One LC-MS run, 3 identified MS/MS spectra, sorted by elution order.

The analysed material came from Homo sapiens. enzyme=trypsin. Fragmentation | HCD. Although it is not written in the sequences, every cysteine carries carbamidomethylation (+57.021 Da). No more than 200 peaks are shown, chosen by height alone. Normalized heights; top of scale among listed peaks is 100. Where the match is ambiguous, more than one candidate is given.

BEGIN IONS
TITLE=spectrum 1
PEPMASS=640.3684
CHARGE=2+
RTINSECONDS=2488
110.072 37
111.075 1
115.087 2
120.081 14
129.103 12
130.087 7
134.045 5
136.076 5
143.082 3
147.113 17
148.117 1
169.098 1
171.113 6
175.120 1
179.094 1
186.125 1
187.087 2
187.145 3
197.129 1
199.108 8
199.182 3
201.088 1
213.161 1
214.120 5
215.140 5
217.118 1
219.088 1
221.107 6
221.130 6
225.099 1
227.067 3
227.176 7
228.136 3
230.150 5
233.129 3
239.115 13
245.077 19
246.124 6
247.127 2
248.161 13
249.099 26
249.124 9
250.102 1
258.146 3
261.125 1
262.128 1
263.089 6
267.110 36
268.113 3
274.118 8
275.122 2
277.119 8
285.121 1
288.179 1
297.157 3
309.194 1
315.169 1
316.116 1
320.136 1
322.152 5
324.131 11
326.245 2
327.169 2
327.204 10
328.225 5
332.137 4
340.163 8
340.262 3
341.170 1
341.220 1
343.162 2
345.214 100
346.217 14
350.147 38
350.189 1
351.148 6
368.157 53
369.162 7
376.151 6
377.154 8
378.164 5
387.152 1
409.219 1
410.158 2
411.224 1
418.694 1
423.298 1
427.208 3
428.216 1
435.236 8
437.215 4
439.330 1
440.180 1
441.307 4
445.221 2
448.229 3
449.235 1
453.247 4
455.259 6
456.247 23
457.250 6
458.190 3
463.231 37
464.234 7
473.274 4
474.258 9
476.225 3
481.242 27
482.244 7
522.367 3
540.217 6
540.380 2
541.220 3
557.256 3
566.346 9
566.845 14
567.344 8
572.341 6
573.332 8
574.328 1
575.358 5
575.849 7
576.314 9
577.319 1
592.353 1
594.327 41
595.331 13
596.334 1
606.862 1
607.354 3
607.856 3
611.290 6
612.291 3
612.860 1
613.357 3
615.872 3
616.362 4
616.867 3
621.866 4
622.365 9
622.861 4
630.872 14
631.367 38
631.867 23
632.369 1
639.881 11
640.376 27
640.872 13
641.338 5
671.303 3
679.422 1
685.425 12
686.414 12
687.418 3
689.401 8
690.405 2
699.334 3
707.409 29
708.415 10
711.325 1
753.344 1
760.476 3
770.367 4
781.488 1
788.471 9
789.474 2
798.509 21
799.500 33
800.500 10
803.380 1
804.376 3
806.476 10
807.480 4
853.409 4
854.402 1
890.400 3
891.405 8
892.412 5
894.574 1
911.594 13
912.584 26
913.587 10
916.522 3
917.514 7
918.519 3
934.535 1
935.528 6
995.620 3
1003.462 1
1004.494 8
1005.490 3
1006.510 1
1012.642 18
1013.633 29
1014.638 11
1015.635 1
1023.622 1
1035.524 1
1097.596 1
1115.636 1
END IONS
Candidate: (carb)-SHTILLVQPTK (prob. 90%)
Precursor mass error: -5.7 ppm; Neutral mass: 1278.722 Da
Explained peaks: y3 (345.214) | precursor-H2O++ (631.367) | immonium H (110.072) | precursor++ (640.376) | y4-NH3 (456.247) | precursor-H2O++ isotope (631.867) | y7 (798.509) | y9 (1012.642) | y1 (147.113) | y10-NH3++ (566.845) | y3 isotope (346.217) | precursor++ isotope (640.872) | y8 (911.594) | y2 (248.161) | y6 (685.425) | y1-H2O (129.103) | y3-H2O (327.204) | y10-H2O++ (566.346) | y10-NH3++ isotope (567.344) | y1-NH3 (130.087) | b8-H2O (917.514) | y5 (572.341) | y4-H2O (455.259) | b8 (935.528) | y4-NH3 isotope (457.250) | y2-H2O (230.150) | internal TIL (328.225) | y10++ (575.358) | y4 (473.274) | internal TILL (441.307) | internal ILL (340.262) | y9-NH3 (995.620) | b8-H2O isotope (918.519) | internal QPT (327.169) | internal LLV (326.245) | precursor-H2O++ 2nd isotope (632.369) | y8-NH3 (894.574) | internal ILLV (439.330) | internal LVQ (341.220) | y7-NH3 (781.488) | y1 isotope (148.117) | immonium H isotope (111.075)

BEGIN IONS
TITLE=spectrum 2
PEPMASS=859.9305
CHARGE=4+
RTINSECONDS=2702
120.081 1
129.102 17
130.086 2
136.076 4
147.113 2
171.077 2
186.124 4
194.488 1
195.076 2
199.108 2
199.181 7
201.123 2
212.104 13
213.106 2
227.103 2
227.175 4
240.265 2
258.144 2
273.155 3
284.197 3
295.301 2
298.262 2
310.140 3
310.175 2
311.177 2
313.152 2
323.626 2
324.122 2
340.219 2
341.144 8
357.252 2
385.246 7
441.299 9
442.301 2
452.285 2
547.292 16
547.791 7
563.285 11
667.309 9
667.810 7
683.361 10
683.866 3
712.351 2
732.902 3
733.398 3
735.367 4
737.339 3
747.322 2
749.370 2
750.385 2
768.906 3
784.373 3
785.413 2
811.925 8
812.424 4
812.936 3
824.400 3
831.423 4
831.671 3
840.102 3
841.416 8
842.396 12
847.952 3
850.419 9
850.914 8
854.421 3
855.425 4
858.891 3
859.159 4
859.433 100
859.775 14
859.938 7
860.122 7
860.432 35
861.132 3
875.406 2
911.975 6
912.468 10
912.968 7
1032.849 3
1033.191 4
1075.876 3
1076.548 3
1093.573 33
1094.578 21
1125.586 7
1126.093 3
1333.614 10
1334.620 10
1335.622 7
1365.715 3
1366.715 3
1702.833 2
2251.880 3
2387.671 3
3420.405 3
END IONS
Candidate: NPEMQFKPNTPETVEASAVSGKPPNGFSAIYK at M+1 (prob. 85%)
Neutral mass: 3435.693 Da (M+1 peak)
Explained peaks: y10 (1093.573) | y10 isotope (1094.578) | y1-H2O (129.102) | y10++ (547.292) | b2 (212.104) | y13++ (683.361) | y16++ (811.925) | b3 (341.144) | y10++ isotope (547.791) | y18++ (911.975) | y16++ isotope (812.424) | precursor-NH3++++ (855.425) | immonium Y (136.076) | y13++ isotope (683.866) | y14++ isotope (733.398) | y13 (1365.715) | y13 isotope (1366.715) | y14++ (732.902) | y21++ (1076.548) | internal SGK (273.155) | y25+++ (854.421) | b7 (875.406) | y22+++ (750.385) | b3-NH3 (324.122) | y1 (147.113) | y7 (785.413) | b6 (747.322) | a3 (313.152) | b2-NH3 (195.076) | b2 isotope (213.106) | internal SAV (258.144) | y2 (310.175) | y1-NH3 (130.086) | immonium F (120.081)

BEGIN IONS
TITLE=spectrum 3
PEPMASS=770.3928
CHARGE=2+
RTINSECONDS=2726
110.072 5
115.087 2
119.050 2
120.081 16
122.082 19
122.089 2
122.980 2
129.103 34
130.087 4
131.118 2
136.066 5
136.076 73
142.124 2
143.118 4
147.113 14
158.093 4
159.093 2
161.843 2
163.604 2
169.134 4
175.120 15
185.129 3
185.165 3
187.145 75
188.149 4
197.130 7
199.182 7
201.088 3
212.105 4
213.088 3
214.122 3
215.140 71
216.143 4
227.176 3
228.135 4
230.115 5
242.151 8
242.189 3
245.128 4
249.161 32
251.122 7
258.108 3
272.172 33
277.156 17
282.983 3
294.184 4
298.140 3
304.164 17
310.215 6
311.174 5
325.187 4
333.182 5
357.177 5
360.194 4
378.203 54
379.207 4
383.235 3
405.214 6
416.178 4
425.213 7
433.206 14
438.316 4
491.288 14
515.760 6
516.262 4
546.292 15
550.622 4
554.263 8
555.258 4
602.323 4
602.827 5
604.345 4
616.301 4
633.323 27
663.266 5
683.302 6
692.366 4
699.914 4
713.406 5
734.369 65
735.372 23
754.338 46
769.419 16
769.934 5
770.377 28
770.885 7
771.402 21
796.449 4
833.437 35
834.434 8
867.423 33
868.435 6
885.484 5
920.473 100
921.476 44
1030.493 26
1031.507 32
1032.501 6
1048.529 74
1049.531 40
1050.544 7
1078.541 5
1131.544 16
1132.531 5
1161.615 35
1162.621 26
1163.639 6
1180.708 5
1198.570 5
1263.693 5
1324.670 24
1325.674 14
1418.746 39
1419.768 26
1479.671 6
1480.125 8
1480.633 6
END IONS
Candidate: TLYLQSVTSIEER at M+1 (prob. 90%)
Neutral mass: 1538.771 Da (M+1 peak)
Explained peaks: y8 (920.473) | a2 (187.145) | y9 (1048.529) | immonium Y (136.076) | b2 (215.140) | y6 (734.369) | b3 (378.203) | y8 isotope (921.476) | y9 isotope (1049.531) | y7 (833.437) | y10 (1161.615) | y9-NH3 (1031.507) | internal LY-CO (249.161) | y5 (633.323) | y10 isotope (1162.621) | y12-H2O (1419.768) | y11 (1324.670) | y6 isotope (735.372) | internal LY (277.156) | y2 (304.164) | y1 (175.120) | y4 (546.292) | y3 (433.206) | b4 (491.288) | y11 isotope (1325.674) | internal LQ (242.151) | y7 isotope (834.434) | b2-H2O (197.130) | y9 2nd isotope (1050.544) | internal YLQ (405.214) | y9-H2O++ (515.760) | y3-NH3 (416.178) | b2 isotope (216.143) | b3 isotope (379.207) | b3-H2O (360.194) | y9-H2O++ isotope (516.262) | b5-NH3 (602.323) | y5-NH3 (616.301) | a2 isotope (188.149) | y1-NH3 (158.093)